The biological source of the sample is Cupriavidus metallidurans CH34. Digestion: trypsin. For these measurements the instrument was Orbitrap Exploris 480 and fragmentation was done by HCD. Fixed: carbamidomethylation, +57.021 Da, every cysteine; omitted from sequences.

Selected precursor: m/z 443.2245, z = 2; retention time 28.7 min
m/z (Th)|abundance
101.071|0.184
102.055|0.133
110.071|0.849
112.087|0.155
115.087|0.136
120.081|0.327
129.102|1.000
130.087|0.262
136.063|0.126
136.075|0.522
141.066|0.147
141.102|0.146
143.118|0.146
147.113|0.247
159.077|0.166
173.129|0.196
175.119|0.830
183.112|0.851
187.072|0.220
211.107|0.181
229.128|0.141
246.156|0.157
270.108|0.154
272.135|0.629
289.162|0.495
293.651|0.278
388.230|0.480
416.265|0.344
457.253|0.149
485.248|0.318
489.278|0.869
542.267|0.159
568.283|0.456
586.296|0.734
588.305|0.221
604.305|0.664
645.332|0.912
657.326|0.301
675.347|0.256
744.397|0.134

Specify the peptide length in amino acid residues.
Its length is 8 residues.

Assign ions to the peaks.
  175.119 y1
  289.162 y2
  388.230 y3
  489.278 y4
  604.305 y5
  675.347 y6
  211.107 b2
  272.135 y2-NH3
  586.296 y5-H2O
  293.651 y5-H2O++
  657.326 y6-H2O
  183.112 a2
  159.077 int(AD-CO)
  187.072 int(AD)
  101.071 imm Q
  112.087 imm R-NH3

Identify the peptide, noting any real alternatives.
[-17.0265]-QVADTVNR
Chance of being right: 0.99
Runners-up: -

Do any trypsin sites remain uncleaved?
No.

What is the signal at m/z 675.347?
m/z 675.347, ion y6, the last 6 residues (ADTVNR), charge 1+.

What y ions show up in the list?
y1, y2, y3, y4, y5 and y6.